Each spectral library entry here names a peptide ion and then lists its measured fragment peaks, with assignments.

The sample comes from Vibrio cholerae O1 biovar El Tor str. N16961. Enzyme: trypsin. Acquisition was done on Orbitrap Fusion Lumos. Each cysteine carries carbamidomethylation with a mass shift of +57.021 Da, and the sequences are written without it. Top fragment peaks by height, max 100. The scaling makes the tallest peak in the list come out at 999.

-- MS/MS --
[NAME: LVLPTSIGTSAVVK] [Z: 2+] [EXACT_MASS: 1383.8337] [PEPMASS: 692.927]
| m/z (Th) | RA | Annotation |
| :-: | :-: | :-: |
| 120.081 | 39 |  |
| 127.087 | 27 |  |
| 129.103 | 179 | y1-H2O |
| 130.087 | 51 | y1-NH3 |
| 136.076 | 47 |  |
| 147.113 | 162 | y1 |
| 171.113 | 105 | int IG |
| 173.129 | 19 | int SI-CO |
| 175.120 | 30 |  |
| 181.097 | 33 | int PT-H2O |
| 183.150 | 49 | int LP-CO |
| 185.165 | 820 | a2 |
| 186.088 | 24 |  |
| 187.087 | 20 |  |
| 199.108 | 106 | int PT |
| 199.181 | 47 |  |
| 201.124 | 20 | int SI |
| 204.135 | 33 |  |
| 209.092 | 20 |  |
| 211.144 | 53 | int LP |
| 213.160 | 999 | b2 |
| 226.119 | 41 |  |
| 227.175 | 47 |  |
| 233.165 | 29 |  |
| 243.144 | 22 |  |
| 246.181 | 60 | y2 |
| 258.164 | 46 |  |
| 261.157 | 105 |  |
| 268.130 | 64 |  |
| 276.171 | 45 |  |
| 281.224 | 35 |  |
| 282.180 | 24 |  |
| 284.198 | 20 |  |
| 286.156 | 447 |  |
| 292.130 | 20 |  |
| 294.182 | 348 |  |
| 326.244 | 152 | b3 |
| 338.212 | 20 |  |
| 345.251 | 19 | y3 |
| 353.223 | 20 |  |
| 356.231 | 31 |  |
| 371.232 | 27 |  |
| 372.191 | 33 |  |
| 381.214 | 54 |  |
| 390.199 | 85 |  |
| 399.239 | 167 |  |
| 400.242 | 243 |  |
| 407.266 | 161 |  |
| 408.270 | 216 |  |
| 416.150 | 28 |  |
| 416.216 | 28 |  |
| 416.289 | 24 | y4 |
| 489.269 | 46 |  |
| 503.321 | 37 | y5 |
| 512.303 | 25 |  |
| 519.317 | 30 |  |
| 521.301 | 30 | y11-H2O^2+ |
| 530.307 | 306 | y11^2+ |
| 547.311 | 42 |  |
| 586.848 | 95 | y12^2+ |
| 593.354 | 26 |  |
| 594.349 | 95 |  |
| 598.323 | 26 |  |
| 604.372 | 33 | y6 |
| 661.390 | 261 | y7 |
| 679.345 | 19 |  |
| 697.356 | 42 |  |
| 699.410 | 137 |  |
| 715.370 | 36 |  |
| 717.377 | 19 |  |
| 737.474 | 23 |  |
| 738.481 | 26 |  |
| 770.429 | 32 |  |
| 774.475 | 99 | y8 |
| 791.923 | 39 |  |
| 792.432 | 44 |  |
| 796.415 | 34 |  |
| 810.413 | 21 |  |
| 814.432 | 60 |  |
| 827.455 | 287 |  |
| 827.946 | 92 |  |
| 843.503 | 19 | y9-H2O |
| 861.506 | 244 | y9 |
| 876.979 | 75 |  |
| 913.497 | 41 |  |
| 926.531 | 144 |  |
| 933.522 | 55 |  |
| 944.545 | 22 | y10-H2O |
| 962.553 | 212 | y10 |
| 972.534 | 39 |  |
| 973.549 | 24 |  |
| 1030.548 | 45 |  |
| 1041.597 | 48 | y11-H2O |
| 1054.626 | 99 |  |
| 1059.606 | 646 | y11 |
| 1143.633 | 32 |  |
| 1158.635 | 23 |  |
| 1167.706 | 42 |  |
| 1172.688 | 87 | y12 |
| 1282.736 | 29 |  |
Confidence: 99%